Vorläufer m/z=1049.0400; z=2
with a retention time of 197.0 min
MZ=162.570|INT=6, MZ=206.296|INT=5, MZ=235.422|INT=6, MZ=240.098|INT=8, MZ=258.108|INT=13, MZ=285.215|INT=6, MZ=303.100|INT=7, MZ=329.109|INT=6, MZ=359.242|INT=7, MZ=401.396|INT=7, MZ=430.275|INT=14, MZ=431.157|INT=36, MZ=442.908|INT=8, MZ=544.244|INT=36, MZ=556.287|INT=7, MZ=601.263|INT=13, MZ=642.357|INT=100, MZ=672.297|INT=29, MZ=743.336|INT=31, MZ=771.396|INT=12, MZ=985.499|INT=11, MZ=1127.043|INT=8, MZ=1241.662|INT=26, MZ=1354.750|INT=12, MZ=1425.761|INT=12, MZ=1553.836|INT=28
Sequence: (+42.01)-MEQIGAALQQTLEPDAAIR
Est. probability: 99%
PTMs: acetylation on the N-terminus | Formula: C89H149N25O31S | Theoretical neutral mass: 2096.0572 Da | Precursor error: +3.9 ppm | From protein: Exportin-2 (xpo-2, Q965V4) | Organism: Caenorhabditis elegans | Measured neutral mass: 2096.065 Da
Interpreted peaks:
y6 642.357
b4 544.244
b3 431.157
b7 743.336
b6 672.297
y15 1553.836
y11 1241.662
y4 430.275
b5 601.263
internal-EQ 258.108
y13 1425.761
y7 771.396
y12 1354.750
internal-EQ-H2O 240.098
b2 303.100
y3 359.242

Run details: The analysed material came from Caenorhabditis elegans. The study asks whether mild iron depletion, through frataxin silencing or the iron chelator bipyridine, protects C. elegans against hypoxia-, age- and proteotoxicity-induced neuromuscular decline, possibly by counteracting ferroptosis. Proteomics of worm lysates was used to examine the mechanism. Recorded for this sample: material: whole worms; extract: tryptic digest of worm lysate. Digestion was done with trypsin. MS instrument: Q Exactive.